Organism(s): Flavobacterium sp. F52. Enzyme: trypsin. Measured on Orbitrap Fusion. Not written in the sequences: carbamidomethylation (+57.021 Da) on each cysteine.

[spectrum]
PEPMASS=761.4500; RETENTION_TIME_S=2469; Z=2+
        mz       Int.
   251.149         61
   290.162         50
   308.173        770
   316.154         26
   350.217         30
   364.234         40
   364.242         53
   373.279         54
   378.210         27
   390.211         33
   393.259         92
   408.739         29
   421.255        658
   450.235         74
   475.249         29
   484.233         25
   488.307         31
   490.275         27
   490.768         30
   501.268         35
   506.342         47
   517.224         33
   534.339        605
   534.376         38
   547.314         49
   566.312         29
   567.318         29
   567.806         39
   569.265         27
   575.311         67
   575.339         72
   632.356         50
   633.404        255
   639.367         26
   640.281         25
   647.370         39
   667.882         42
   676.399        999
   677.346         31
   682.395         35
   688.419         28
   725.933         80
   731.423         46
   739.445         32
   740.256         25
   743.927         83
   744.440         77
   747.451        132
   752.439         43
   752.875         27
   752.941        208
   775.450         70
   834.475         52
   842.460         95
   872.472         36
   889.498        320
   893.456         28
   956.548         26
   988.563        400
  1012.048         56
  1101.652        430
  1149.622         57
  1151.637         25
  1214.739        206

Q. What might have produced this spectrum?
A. AVHLIVNSLSDLLK (99%)

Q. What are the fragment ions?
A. 373.279 [y3], 488.307 [y4], 575.339 [y5], 688.419 [y6], 775.450 [y7], 889.498 [y8], 988.563 [y9], 1101.652 [y10], 1214.739 [y11], 676.399 [y12^2], 725.933 [y13^2], 308.173 [b3], 421.255 [b4], 534.339 [b5], 633.404 [b6], 747.451 [b7], 834.475 [b8], 1149.622 [b11], 575.311 [b11^2], 872.472 [y8-NH3], 667.882 [y12-NH3^2], 290.162 [b3-H2O], 408.739 [b8-H2O^2], 566.312 [b11-H2O^2], 393.259 [a4], 506.342 [a5], 752.439 [p-H2O^2], 752.941 [p-NH3^2], 251.149 [int. HL], 350.217 [int. VHL], 364.234 [int. HLI]

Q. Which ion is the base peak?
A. Assignment for m/z 676.399: y12^2, i.e. the last 12 residues (HLIVNSLSDLLK), charge 2+.